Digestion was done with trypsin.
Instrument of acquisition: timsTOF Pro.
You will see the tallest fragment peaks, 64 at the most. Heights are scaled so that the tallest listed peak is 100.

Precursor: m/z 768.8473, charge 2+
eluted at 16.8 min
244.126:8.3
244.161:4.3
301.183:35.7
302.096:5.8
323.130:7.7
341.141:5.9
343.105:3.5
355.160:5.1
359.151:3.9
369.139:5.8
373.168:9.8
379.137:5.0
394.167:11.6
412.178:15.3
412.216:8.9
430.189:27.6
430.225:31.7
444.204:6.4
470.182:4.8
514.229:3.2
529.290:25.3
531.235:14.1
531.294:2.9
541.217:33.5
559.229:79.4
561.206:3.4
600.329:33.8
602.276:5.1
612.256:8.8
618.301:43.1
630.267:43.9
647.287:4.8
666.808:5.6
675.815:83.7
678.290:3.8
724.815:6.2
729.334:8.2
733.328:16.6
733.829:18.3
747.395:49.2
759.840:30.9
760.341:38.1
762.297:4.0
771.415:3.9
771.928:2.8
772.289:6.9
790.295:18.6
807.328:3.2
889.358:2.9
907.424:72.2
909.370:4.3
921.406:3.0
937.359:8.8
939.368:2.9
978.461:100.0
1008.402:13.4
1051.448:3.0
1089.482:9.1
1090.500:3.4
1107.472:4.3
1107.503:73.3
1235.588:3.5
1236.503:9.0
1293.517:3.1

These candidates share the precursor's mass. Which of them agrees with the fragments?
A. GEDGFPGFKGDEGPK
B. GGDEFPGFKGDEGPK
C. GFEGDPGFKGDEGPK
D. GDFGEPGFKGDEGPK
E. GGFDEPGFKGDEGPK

A fits best. Looking at matched b and y ions, we get 12 for A, 8 for B, 9 for C, 8 for D and 8 for E.

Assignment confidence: near certain, 99%
Matched peaks:
244.161: y2
301.183: y3
302.096: b3
412.216: y4-H2O
430.189: KGDE internal
430.225: y4
602.276: y6
618.301: y12++
666.808: y13-H2O++
675.815: y13++
759.840: p-H2O++
760.341: p-NH3++
807.328: b8
1107.472: b11
1235.588: y12
1236.503: b12
1293.517: b13